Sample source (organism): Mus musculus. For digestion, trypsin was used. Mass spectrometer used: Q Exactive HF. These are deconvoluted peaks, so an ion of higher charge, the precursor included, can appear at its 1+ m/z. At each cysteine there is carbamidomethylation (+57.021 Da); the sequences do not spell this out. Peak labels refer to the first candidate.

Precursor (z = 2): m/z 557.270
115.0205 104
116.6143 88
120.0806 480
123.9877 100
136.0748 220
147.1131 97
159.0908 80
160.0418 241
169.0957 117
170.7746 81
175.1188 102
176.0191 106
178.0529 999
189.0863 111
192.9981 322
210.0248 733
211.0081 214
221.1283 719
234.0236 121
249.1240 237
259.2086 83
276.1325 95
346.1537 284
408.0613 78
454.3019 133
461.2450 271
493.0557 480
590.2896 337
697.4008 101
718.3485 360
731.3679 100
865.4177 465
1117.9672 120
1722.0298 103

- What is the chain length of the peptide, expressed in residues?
  Number of residues: 10.

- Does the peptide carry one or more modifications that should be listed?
  Nope.

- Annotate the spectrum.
  175.1188: y1
461.2450: y5
590.2896: y6
718.3485: y7
865.4177: y8
249.1240: b2
221.1283: a2
120.0806: immonium F

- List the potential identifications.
  1) TFFQEAAGSR 0.99